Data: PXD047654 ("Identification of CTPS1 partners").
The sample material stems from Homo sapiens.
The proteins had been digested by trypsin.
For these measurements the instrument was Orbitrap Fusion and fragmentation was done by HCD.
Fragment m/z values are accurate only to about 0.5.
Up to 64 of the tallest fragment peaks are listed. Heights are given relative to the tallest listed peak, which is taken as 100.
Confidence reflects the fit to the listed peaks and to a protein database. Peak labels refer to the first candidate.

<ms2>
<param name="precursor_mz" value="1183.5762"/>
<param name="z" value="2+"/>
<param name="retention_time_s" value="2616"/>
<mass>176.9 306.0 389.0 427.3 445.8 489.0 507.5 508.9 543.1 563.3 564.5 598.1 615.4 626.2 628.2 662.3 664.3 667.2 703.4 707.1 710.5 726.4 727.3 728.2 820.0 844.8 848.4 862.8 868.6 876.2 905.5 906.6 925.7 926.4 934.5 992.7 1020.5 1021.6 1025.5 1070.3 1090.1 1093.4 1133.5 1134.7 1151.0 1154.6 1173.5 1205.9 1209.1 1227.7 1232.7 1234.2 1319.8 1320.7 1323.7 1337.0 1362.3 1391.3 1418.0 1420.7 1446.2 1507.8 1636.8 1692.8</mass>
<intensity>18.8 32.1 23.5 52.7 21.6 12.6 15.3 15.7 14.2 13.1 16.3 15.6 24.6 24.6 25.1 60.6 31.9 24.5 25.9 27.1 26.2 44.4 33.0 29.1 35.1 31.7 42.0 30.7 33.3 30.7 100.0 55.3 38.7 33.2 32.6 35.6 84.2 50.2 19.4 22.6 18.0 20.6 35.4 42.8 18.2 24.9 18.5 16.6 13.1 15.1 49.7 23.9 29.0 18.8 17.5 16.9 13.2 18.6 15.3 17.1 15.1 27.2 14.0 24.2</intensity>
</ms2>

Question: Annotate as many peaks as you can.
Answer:
- y3, 389.0
- y5, 563.3
- y6, 664.3
- a9, 703.4
- y8, 848.4
- y9, 905.5
- y9 isotope, 906.6
- y10, 1020.5
- y10 isotope, 1021.6
- y23 2+, 1070.3
- y11, 1133.5
- b14, 1134.7
- y12, 1232.7
- y13, 1319.8
- y13 isotope, 1320.7
- y14, 1420.7
- y15, 1507.8
- y18, 1692.8

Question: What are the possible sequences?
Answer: AGVSSGTNGGASTSVLDGPSTSSTIR (99%)